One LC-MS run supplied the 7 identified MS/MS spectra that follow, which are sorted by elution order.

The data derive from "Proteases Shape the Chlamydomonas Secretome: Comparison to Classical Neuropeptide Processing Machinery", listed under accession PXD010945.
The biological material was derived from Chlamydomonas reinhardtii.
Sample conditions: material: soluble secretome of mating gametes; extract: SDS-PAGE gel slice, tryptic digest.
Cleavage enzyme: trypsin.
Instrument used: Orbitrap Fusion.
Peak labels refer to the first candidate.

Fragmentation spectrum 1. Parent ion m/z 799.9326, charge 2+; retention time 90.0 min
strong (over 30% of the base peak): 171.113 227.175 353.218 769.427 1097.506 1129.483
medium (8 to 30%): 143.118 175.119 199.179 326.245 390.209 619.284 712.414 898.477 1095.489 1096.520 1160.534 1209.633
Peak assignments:
* 175.119 = y1 +R
* 712.414 = y8
* 769.427 = y9 +G
* 898.477 = y10 +E
* 1160.534 = y12 +DM(ox)
* 227.175 = b2 +LL
* 326.245 = b3 +V
* 199.179 = a2
Match: LLVLDM(ox)EGPGGGAVVR
Confidence in the match: strong

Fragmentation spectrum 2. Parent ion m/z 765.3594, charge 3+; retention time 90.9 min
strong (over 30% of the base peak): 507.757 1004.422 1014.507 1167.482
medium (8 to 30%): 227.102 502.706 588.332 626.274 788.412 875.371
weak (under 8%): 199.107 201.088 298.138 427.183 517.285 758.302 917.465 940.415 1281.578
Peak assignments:
* 588.332 = y5
* 788.412 = y7 +AE
* 917.465 = y8 +E
* 1014.507 = y9 +P
* 507.757 = y9++
* 875.371 = b8
* 1004.422 = b9 +E
* 502.706 = b9++
* 1167.482 = b10 +Y
* 758.302 = b7-H2O
* 940.415 = b9-CH4SO
* 199.107 = int. PE-CO
* 201.088 = int. EA
* 227.102 = int. PE
* 298.138 = int. PEA
* 427.183 = int. PEAE
* 626.274 = int. PEAEAQ
Match: EM(ox)YHAAGVEYLPEAEAQIEK
Confidence in the match: strong

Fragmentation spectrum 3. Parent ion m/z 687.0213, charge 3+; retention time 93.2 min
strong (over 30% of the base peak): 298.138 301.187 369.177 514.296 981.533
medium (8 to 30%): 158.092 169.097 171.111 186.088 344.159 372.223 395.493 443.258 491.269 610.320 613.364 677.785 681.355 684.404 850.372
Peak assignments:
* 301.187 = y3 +PGK
* 372.223 = y4 +A
* 443.258 = y5 +A
* 514.296 = y6 +A
* 613.364 = y7 +V
* 684.404 = y8 +A
* 981.533 = y11 +PAE
* 491.269 = y11++
* 186.088 = b2 +NA
* 850.372 = b8-H2O
* 158.092 = a2
* 169.097 = int. PA
* 171.111 = int. AV
* 298.138 = int. PAE
* 369.177 = int. PAEA
Match: NAYGPYTTPLPAEAVAAAPGK
Confidence in the match: strong

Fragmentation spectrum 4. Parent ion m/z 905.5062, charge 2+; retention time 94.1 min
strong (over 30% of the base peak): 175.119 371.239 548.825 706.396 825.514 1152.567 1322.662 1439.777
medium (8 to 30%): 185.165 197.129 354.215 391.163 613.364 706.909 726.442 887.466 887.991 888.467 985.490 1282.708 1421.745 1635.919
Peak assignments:
* 175.119 = y1 +R
* 371.239 = y3 +PV
* 613.364 = y5 +IE
* 726.442 = y6 +I
* 825.514 = y7 +V
* 548.825 = y9++ +RD
* 706.396 = y12++ +SLD
* 985.490 = b9
* 1439.777 = b13
* 354.215 = y3-NH3
* 1421.745 = b13-H2O
* 185.165 = a2
* 197.129 = int. PV
Match: LVGESLDRDVIIEPVR
Confidence in the match: strong

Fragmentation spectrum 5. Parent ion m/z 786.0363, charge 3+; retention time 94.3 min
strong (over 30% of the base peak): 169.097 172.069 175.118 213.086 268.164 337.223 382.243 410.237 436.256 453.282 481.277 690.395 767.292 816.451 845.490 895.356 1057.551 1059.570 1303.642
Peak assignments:
* 175.118 = y1 +R
* 767.292 = y7
* 895.356 = y8 +Q
* 169.097 = b2 +AP
* 410.237 = b5 +GLA
* 481.277 = b6 +A
* 845.490 = b10
* 1057.551 = b12 +PD
* 382.243 = a5
* 453.282 = a6
* 213.086 = int. PD
* 268.164 = int. PGL
Match: APGLAAPGPLPDLSGM(ox)QGDADM(ox)SR
Confidence in the match: strong

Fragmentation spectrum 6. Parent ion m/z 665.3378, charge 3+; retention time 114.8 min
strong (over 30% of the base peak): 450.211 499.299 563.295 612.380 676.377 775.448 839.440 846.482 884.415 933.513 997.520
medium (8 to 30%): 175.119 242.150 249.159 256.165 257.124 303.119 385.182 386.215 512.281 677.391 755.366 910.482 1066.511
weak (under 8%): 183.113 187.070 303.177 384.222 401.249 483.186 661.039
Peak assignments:
* 175.119 = y1 +R
* 303.177 = y2 +Q
* 450.211 = y3 +M(ox)
* 563.295 = y4 +L
* 676.377 = y5 +I
* 839.440 = y6 +Y
* 910.482 = y7 +A
* 256.165 = b3 +AAL
* 384.222 = b4 +Q
* 512.281 = b5 +Q
* 755.366 = b8 +GGE
* 884.415 = b9 +E
* 386.215 = y3-CH4SO
* 499.299 = y4-CH4SO
* 612.380 = y5-CH4SO
* 775.448 = y6-CH4SO
* 846.482 = y7-CH4SO
* 933.513 = y8-CH4SO
* 1066.511 = b11-H2O
* 187.070 = int. GE
* 242.150 = int. LQ
* 257.124 = int. QQ
Match: AALQQGGEELSAYILM(ox)QR
Confidence in the match: very strong

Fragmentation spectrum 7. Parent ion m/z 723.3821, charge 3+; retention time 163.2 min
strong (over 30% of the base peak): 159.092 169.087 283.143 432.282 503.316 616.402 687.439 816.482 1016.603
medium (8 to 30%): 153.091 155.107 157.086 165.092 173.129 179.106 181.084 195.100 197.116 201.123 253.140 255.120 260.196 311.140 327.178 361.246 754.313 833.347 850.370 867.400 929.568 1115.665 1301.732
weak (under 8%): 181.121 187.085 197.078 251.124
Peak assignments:
* 260.196 = y2 +LK
* 361.246 = y3 +T
* 432.282 = y4 +A
* 503.316 = y5 +A
* 616.402 = y6 +L
* 687.439 = y7 +A
* 816.482 = y8 +E
* 929.568 = y9 +L
* 1016.603 = y10 +S
* 1115.665 = y11 +V
* 1301.732 = y12 +W
* 311.140 = b2 +YF
* 754.313 = b6
* 867.400 = b7 +L
* 850.370 = b7-NH3
* 283.143 = a2
* 173.129 = int. SL-CO
* 201.123 = int. SL
* 159.092 = imm W
Match: YFNTNNLWVSLEALAATLK
Confidence in the match: very strong